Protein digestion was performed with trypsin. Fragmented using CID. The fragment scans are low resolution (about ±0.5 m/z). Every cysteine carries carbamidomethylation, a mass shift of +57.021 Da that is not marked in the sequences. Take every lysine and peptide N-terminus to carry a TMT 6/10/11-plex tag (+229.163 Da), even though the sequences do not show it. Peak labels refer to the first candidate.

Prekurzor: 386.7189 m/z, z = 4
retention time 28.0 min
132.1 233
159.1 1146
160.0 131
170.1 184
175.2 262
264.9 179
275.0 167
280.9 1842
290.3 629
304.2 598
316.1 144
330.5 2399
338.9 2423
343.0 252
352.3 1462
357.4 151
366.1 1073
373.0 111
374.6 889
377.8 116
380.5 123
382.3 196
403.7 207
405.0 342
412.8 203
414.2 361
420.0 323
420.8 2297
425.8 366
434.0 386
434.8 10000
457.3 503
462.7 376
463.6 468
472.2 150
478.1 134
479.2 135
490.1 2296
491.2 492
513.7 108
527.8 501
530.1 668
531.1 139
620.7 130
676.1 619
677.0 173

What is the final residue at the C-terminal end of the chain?
Arginine, R.

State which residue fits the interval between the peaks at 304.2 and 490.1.
The gap amounts to 185.9; the matching residue is tryptophan (W) at residue mass 186.1.

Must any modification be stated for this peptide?
None to report.

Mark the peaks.
175.2 y1, 304.2 y2, 490.1 y3, 338.9 y4^2, 366.1 b3^2, 434.8 b4^2, 527.8 b5^2, 352.3 b5^3, 159.1 immonium W, 491.2 y3 isotope

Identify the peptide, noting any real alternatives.
KGSHWWER (0.98)

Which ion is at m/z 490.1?
The peak at m/z 490.1 is the ion y3, which here means the last 3 residues (WER), charge 1+.

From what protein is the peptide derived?
Very-long-chain (3R)-3-hydroxyacyl-CoA dehydratase 3 (Hacd3, Q8K2C9), residues 85 to 92.

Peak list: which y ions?
y1, y2, y3 and y4.